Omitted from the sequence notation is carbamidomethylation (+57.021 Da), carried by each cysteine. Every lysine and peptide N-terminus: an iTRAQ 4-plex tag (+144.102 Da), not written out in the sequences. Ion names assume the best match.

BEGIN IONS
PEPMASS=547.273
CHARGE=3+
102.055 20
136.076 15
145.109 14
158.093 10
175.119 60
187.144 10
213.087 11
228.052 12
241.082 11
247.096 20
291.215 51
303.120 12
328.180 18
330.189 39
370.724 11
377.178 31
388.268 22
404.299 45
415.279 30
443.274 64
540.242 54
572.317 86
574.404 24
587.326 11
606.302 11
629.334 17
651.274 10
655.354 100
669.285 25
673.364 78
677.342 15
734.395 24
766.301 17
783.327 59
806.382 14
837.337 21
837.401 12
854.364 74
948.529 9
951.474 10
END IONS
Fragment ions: 175.12 (y1 +R), 377.18 (y3 +SD), 540.24 (y4 +Y), 669.29 (y5 +E), 783.33 (y6 +N), 854.36 (y7 +A), 330.19 (b3 +AGG), 443.27 (b4 +I), 572.32 (b5 +E), 673.36 (b6 +T), 158.09 (y1-NH3), 651.27 (y5-H2O), 766.30 (y6-NH3), 837.34 (y7-NH3), 655.35 (b6-H2O), 415.28 (a4), 102.06 (imm(E)), 136.08 (imm(Y)), 145.11 (tag ion)
ID: AGGIETIANEYSDR
Probability correct: 99%
Alternatives: none
Modifications: only the fixed ones
Explained intensity: 69%
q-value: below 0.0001
Neutral mass: 1638.797 Da
Residues the ladder does not order: A1-G3, S12-D13

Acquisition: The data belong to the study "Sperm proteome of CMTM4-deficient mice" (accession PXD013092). Derived from Mus musculus. For digestion, trypsin was used. Which instrument? Q Exactive.